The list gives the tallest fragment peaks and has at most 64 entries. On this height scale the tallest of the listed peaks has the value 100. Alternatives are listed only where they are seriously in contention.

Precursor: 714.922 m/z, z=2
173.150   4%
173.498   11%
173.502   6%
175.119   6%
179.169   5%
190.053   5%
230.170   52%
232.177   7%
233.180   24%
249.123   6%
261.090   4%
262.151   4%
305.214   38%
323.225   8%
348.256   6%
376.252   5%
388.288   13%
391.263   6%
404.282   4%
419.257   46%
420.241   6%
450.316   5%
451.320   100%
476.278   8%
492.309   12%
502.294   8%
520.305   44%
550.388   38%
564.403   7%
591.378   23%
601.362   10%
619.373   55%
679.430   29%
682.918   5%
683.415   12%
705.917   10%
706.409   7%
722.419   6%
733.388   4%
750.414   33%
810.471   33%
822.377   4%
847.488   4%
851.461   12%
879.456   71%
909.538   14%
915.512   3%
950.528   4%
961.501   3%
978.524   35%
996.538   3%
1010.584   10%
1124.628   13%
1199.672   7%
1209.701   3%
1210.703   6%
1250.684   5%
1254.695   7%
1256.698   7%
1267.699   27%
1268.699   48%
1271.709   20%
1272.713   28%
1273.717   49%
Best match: (tmtpro)-NTVMEVK(tmtpro)
Confidence: 0.99
Mods: a TMTpro tag on the N-terminus and a TMTpro tag on K7
Chemical formula: C50[13C]14H111N11[15N]4O18S
Monoisotopic mass: 1427.8303 Da
Backbone bonds with an ion: 6 of 6
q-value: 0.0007
Taxon: Rattus norvegicus
Neutral mass: 1427.829 Da
Order taken from the database: none
What each peak is:
173.150   4% "?"
173.498   11% "?"
173.502   6% "?"
175.119   6% "?"
179.169   5% "?"
190.053   5% "?"
230.170   52% "?"
232.177   7% "?"
233.180   24% "?"
249.123   6% "?"
261.090   4% "internal-ME"
262.151   4% "?"
305.214   38% "whole tag"
323.225   8% "?"
348.256   6% "?"
376.252   5% "?"
388.288   13% "?"
391.263   6% "a1"
404.282   4% "?"
419.257   46% "b1"
420.241   6% "?"
450.316   5% "?"
451.320   100% "y1"
476.278   8% "?"
492.309   12% "a2"
502.294   8% "b2-H2O"
520.305   44% "b2"
550.388   38% "y2"
564.403   7% "?"
591.378   23% "a3"
601.362   10% "b3-H2O"
619.373   55% "b3"
679.430   29% "y3"
682.918   5% "?"
683.415   12% "?"
705.917   10% "parent-H2O^2"
706.409   7% "parent-NH3^2"
722.419   6% "a4"
733.388   4% "b4-NH3"
750.414   33% "b4"
810.471   33% "y4"
822.377   4% "?"
847.488   4% "?"
851.461   12% "a5"
879.456   71% "b5"
909.538   14% "y5"
915.512   3% "?"
950.528   4% "a6"
961.501   3% "b6-NH3"
978.524   35% "b6"
996.538   3% "?"
1010.584   10% "y6"
1124.628   13% "?"
1199.672   7% "?"
1209.701   3% "?"
1210.703   6% "?"
1250.684   5% "?"
1254.695   7% "?"
1256.698   7% "?"
1267.699   27% "?"
1268.699   48% "?"
1271.709   20% "?"
1272.713   28% "?"
1273.717   49% "?"

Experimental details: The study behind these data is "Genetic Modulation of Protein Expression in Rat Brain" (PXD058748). The sample under study is from Rattus norvegicus. Recorded for this sample: material: whole brain. Protease used: trypsin. Setup: Orbitrap Fusion, HCD.